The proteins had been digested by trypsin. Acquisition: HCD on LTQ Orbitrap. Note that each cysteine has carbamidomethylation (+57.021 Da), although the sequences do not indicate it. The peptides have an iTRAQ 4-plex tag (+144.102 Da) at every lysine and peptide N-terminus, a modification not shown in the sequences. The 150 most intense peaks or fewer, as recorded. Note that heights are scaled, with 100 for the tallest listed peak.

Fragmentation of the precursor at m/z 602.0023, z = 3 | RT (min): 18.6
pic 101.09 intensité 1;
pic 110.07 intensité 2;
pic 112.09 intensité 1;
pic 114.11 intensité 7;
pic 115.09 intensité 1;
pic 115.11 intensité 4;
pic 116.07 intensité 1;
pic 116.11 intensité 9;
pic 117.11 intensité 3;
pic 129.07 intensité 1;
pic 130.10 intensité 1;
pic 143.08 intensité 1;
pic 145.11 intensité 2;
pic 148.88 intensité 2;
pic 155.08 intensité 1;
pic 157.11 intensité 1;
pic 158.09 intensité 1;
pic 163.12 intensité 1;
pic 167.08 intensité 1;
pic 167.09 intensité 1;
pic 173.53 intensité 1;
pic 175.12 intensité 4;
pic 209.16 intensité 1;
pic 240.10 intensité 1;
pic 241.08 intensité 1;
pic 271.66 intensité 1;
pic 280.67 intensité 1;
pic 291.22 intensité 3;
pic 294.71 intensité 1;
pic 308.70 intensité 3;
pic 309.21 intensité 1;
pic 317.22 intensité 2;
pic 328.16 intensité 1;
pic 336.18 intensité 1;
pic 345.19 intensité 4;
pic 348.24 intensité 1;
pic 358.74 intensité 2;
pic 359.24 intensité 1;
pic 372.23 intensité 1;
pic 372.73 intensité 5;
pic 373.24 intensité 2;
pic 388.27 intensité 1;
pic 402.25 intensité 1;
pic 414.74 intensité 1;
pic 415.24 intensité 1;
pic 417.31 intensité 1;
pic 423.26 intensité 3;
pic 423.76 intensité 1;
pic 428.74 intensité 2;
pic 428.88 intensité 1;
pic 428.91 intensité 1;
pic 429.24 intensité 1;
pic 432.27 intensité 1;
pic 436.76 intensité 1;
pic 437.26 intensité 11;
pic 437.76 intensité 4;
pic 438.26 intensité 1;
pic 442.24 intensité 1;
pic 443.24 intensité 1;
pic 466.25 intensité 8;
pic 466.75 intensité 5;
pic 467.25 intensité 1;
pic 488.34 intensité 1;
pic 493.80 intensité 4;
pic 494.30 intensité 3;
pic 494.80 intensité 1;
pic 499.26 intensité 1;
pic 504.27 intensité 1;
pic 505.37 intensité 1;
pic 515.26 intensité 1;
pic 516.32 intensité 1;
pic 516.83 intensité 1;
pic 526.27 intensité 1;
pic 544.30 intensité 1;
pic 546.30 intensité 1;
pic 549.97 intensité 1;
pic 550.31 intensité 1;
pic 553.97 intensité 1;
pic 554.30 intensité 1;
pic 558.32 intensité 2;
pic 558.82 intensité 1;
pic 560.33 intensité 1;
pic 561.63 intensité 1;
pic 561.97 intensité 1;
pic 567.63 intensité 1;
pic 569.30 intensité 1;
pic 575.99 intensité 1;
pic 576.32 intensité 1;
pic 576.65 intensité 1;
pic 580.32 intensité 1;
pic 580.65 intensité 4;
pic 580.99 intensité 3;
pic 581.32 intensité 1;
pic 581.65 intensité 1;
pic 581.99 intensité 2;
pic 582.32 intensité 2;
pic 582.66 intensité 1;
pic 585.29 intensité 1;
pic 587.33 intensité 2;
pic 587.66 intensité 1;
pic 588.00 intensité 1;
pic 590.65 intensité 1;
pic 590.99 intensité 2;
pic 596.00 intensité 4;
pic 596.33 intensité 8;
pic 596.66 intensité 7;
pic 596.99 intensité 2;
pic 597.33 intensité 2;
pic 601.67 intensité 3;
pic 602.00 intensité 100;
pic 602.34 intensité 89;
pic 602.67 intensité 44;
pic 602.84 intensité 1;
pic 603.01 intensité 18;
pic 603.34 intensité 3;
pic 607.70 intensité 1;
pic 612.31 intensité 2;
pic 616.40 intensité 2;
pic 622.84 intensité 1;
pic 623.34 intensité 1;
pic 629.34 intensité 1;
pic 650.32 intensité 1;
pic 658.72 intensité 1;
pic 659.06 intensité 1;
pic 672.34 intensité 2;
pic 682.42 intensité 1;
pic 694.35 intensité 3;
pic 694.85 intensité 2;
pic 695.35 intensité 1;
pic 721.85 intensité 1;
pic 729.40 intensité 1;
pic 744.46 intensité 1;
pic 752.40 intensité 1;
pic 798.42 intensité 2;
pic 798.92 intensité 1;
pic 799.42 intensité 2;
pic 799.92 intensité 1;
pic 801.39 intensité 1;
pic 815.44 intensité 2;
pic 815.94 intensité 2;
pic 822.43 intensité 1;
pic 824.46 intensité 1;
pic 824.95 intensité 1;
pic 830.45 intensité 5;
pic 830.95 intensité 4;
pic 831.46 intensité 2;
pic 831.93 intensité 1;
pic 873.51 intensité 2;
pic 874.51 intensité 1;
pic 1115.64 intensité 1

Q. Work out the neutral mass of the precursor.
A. Taking the proton mass 1.00728 off the m/z and then multiplying by 3 gives 1802.985 Da.

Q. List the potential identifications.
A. KAQQELEEQTRR, 99%

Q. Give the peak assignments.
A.
m/z 602.00: precursor³⁺
m/z 602.34: precursor³⁺ iso1
m/z 602.67: precursor³⁺ iso2
m/z 603.01: precursor³⁺ iso3
m/z 437.26: b5²⁺
m/z 116.11: reporter ion
m/z 466.25: y7²⁺
m/z 596.33: precursor-NH3³⁺
m/z 114.11: reporter ion
m/z 596.66: precursor-NH3³⁺ iso1
m/z 372.73: b4²⁺
m/z 466.75: y7²⁺ iso1
m/z 115.11: reporter ion
m/z 437.76: b5²⁺ iso1
m/z 175.12: y1
m/z 345.19: y5²⁺
m/z 493.80: b6²⁺
m/z 596.00: precursor-H2O³⁺
m/z 694.35: y11²⁺
m/z 117.11: reporter ion
m/z 308.70: b3²⁺
m/z 494.30: b6²⁺ iso1
m/z 616.40: b3
m/z 558.32: b7²⁺
m/z 428.74: b5-NH3²⁺
m/z 672.34: y5-NH3
m/z 815.94: b11²⁺ iso1
m/z 873.51: b5
m/z 596.99: precursor-NH3³⁺ iso2
m/z 694.85: y11²⁺ iso1
m/z 597.33: precursor-NH3³⁺ iso3
m/z 373.24: b4²⁺ iso1
m/z 145.11: tag ion
m/z 815.44: b11²⁺
m/z 112.09: imm R-NH3
m/z 695.35: y11²⁺ iso2
m/z 622.84: b8²⁺
m/z 336.18: y5-H2O²⁺
m/z 158.09: y1-NH3
m/z 429.24: b5-NH3²⁺ iso1
m/z 744.46: b4
m/z 280.67: y4²⁺
m/z 558.82: b7²⁺ iso1
m/z 801.39: y6-NH3
m/z 650.32: y10-NH3²⁺
m/z 467.25: y7²⁺ iso2
m/z 309.21: b3²⁺ iso1
m/z 515.26: EQTR internal
m/z 494.80: b6²⁺ iso2
m/z 417.31: b1
m/z 415.24: y3-NH3
m/z 209.16: b1²⁺
m/z 874.51: b5 iso1
m/z 438.26: b5²⁺ iso2
m/z 560.33: y4
m/z 623.34: b8²⁺ iso1
m/z 488.34: b2
m/z 1115.64: b7
m/z 328.16: AQQ internal
m/z 432.27: y3
m/z 271.66: y4-H2O²⁺
m/z 157.11: y1-H2O

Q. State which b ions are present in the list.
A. b1, b2, b3, b4, b5, b6, b7, b8 and b11.

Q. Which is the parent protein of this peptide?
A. Moesin (MSN, P26038), residues 360 to 371.

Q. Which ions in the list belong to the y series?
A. y1, y3, y4, y5, y7 and y11.

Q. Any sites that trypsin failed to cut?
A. 2 found, after K1 and R11.